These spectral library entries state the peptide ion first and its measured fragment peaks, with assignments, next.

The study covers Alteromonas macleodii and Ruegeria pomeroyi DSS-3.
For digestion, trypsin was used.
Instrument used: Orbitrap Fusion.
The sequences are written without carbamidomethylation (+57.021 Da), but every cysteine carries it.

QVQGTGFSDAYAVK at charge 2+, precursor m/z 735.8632
155.118 109
182.129 418
183.113 817
185.164 83
186.087 65 int(QG)
200.139 999 a2
210.123 318 b2-H2O
211.107 270 b2-NH3
213.159 55
228.134 410 b2
235.107 98 int(FS)
244.165 50
246.181 263 y2
252.097 53
269.124 74
270.107 88
274.102 51 int(SDA)
281.124 53
306.144 81 int(TGF)
309.119 65
311.170 51
317.218 311 y3
327.129 111
338.181 226 b3-H2O
339.165 417 b3-NH3
350.134 55 int(FSD)
356.192 105 b3
395.203 49 b4-H2O
396.187 147 b4-NH3
421.171 69 int(FSDA)
446.203 69
474.198 71
479.225 94
480.281 220 y4
497.235 68 b5-NH3
508.200 92
536.247 85
551.318 298 y5
561.229 53
604.288 54
613.297 150 y12-H2O++
666.348 126 y6
676.259 60
712.289 56
718.350 71 b7
726.858 277 precursor-H2O++
747.296 95
753.377 388 y7
852.351 64
900.445 159 y8
902.399 118 b9-H2O
957.466 495 y9
973.436 180 b10-H2O
980.395 49
981.396 53
1058.513 185 y10
1097.518 99 y11-H2O
1115.535 520 y11
1136.498 94 b11-H2O
1207.538 151 b12-H2O
1225.587 101 y12-H2O
1226.570 328 y12-NH3
1243.593 198 y12
1256.611 57
Confidence: 99%

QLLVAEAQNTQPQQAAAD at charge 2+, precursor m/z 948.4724
175.118 69
183.076 44 int(AE-H2O)
187.143 45
197.128 44
198.123 102 int(QP-CO)
200.102 183 int(AQ)
201.087 46 int(AE)
205.081 286 y2
214.154 209 a2
226.118 724 int(QP)
242.150 400 b2
243.145 254
254.111 43
257.124 49 int(QQ)
271.140 106 int(QAA)
297.156 69
310.211 53
311.133 83
325.147 58
337.150 90
337.225 70 b3-H2O
338.207 182 b3-NH3
354.176 999 int(QPQ)
355.188 50
355.233 451 b3
388.253 48
397.215 48
408.186 68
409.279 83
425.213 547 int(PQQA)
437.274 296 b4-NH3
454.301 259 b4
457.204 63 y5-H2O
470.262 73
475.213 86 y5
496.250 266 int(PQQAA)
508.317 153 b5-NH3
525.340 101 b5
526.222 104
550.259 92
551.279 56
567.286 257 int(PQQAAA)
637.360 69 b6-NH3
654.382 72 b6
672.294 66
683.294 67 y7-NH3
700.328 574 y7
725.423 82 b7
853.486 68 b8
1051.539 101 b10-NH3
1068.578 66 b10
1161.590 72
1178.622 188 b11-H2O
1196.622 102 b11
Confidence: 99%

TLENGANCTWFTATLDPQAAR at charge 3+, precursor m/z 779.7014
159.091 387 immonium W
169.133 117
173.091 85
173.128 101
175.119 287 y1
183.076 75
183.148 159
185.092 71
187.144 308 a2
197.128 113 b2-H2O
200.102 256
201.123 135
211.143 111
212.102 79
213.087 141
215.138 244 b2
221.128 101
226.118 96
229.117 119
231.113 119
244.165 83
249.122 96
299.171 91
317.191 80 y3
340.149 88
346.139 106
367.233 83
459.223 164
542.304 999 y5
558.296 239
576.302 71
598.315 115
615.353 82
651.299 120
657.325 161 y6
675.347 78
683.345 114
686.391 121
704.365 97
745.384 123
770.413 110 y7
774.414 80
814.452 143
837.391 154
871.470 849 y8
885.449 111
930.512 301
942.494 99 y9
952.412 102
967.503 103
984.557 487
1025.541 116 y10-H2O
1036.517 79
1037.499 90
1043.543 164 y10
1049.476 277
1059.557 84
1060.547 85
1083.619 98
1140.545 75
1172.640 80
1177.631 95
1190.615 72 y11
1408.724 118
Confidence: 99%

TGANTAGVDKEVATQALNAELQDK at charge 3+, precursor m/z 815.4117
159.076 553 b2
173.092 169 int(TA)
186.087 196 int(AN)
187.144 734
201.087 300 int(AE)
212.102 389 b3-H2O
215.138 840
216.097 195 int(NT)
230.113 593 b3
243.108 130 int(GAN)
244.128 179 y2-H2O
262.139 329 y2
286.176 476
288.203 133
299.134 121
301.149 191 int(ATQ)
315.129 152 int(NAE)
325.186 174
344.156 287 b4
372.186 215 y3-H2O
373.171 283 y3-NH3
390.197 251 y3
415.217 196
427.193 161 b5-H2O
445.205 159 b5
498.227 216 b6-H2O
499.221 132
503.281 474 y4
529.262 129
532.272 184
599.300 139
600.294 129
607.822 334
619.303 275
632.326 241 y5
655.304 171 b8-NH3
672.328 126 b8
699.359 185
701.348 131
703.360 445 y6
732.382 187
770.390 127
800.391 189
801.382 124
803.419 152
817.404 872 y7
890.455 347
914.458 132
930.488 798 y8
932.462 142
965.493 120
1000.518 173 y19++
1001.523 839 y9
1044.492 189 b11
1100.068 122
1112.561 186 y10-NH3
1129.571 217 y10
1143.566 177 b12
1197.583 116 b13-NH3
1214.632 999
1230.620 309 y11
1301.671 197 y12
1400.718 125
1414.719 144
Confidence: 99%